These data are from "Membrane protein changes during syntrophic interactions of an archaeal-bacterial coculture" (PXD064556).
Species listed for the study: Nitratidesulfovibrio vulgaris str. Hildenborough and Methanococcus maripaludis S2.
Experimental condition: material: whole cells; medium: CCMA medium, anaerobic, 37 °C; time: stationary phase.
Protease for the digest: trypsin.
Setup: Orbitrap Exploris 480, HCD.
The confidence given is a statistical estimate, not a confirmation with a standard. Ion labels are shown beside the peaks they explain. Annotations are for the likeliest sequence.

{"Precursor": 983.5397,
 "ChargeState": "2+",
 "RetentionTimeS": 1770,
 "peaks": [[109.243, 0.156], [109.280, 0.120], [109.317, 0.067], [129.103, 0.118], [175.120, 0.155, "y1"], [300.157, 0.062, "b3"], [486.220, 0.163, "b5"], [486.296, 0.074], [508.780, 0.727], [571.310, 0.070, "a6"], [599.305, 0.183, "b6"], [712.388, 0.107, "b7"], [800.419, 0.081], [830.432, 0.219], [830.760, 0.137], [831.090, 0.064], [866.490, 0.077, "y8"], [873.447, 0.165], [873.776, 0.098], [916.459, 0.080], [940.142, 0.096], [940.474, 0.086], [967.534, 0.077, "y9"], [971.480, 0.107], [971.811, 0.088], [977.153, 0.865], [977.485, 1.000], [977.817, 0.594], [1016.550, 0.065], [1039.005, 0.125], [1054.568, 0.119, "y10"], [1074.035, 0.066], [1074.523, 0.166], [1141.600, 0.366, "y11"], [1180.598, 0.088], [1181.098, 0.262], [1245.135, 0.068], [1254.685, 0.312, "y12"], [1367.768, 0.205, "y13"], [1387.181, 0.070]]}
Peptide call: LADADIIISSTGAHEAIIR
Confidence in the match: 99%
Mods: none
Calculated monoisotopic mass: 1965.0531 Da
Precursor error: +6.0 ppm
Backbone bonds with an ion: 9 of 18
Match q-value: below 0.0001
Order taken from the database: L1-D3, A4-D5, G12-I18